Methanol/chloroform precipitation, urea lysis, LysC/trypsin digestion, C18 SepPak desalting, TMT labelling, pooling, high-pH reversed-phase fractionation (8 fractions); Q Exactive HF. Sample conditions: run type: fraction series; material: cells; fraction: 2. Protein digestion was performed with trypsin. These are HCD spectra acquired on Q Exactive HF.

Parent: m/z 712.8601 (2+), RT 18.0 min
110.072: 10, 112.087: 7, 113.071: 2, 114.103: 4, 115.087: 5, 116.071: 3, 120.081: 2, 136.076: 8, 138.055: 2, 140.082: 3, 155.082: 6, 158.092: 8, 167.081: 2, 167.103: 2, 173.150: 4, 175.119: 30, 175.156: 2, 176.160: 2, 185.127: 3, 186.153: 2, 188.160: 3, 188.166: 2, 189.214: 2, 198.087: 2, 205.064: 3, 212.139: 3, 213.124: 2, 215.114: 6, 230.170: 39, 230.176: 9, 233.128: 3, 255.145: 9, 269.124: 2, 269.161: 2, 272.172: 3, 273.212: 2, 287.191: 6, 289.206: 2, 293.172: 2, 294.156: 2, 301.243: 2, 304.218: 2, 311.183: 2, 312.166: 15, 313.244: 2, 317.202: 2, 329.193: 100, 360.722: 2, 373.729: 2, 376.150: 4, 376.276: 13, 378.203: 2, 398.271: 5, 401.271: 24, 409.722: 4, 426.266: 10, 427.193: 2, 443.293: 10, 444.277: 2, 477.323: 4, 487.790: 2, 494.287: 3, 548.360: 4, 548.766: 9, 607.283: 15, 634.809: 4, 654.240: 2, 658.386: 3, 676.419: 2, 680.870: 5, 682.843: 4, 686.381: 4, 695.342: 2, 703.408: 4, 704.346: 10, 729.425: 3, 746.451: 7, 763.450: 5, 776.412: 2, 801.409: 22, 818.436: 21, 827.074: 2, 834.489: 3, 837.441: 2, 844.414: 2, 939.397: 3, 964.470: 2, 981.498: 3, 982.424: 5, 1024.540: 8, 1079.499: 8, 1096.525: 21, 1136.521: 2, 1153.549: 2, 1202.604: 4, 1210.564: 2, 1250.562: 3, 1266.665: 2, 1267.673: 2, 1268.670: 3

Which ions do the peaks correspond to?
{"175.119": "y1", "272.172": "y2", "329.193": "y3", "607.283": "y5", "982.424": "y8", "287.191": "b1", "443.293": "b2", "703.408": "b4", "818.436": "b5", "409.722": "b5++", "981.498": "b6", "1096.525": "b7", "548.766": "b7++", "1153.549": "b8", "158.092": "y1-NH3", "255.145": "y2-NH3", "311.183": "y3-H2O", "312.166": "y3-NH3", "427.193": "y4-NH3", "426.266": "b2-NH3", "686.381": "b4-NH3", "801.409": "b5-NH3", "964.470": "b6-NH3", "1079.499": "b7-NH3", "1136.521": "b8-NH3", "704.346": "precursor-NH3++", "155.082": "int. GP", "376.150": "int. PYD", "654.240": "int. PYDYN[+0.9840]", "112.087": "imm(R-NH3)", "136.076": "imm(Y)", "230.170": "intact tag"}

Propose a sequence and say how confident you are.
  [+229.1629]-GRPYDYN[+0.9840]GPR [confident]

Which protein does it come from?
Protein disulfide-isomerase A4 (PDIA4, P13667), residues 261 to 270.

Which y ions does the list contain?
y1, y2, y3, y5 and y8.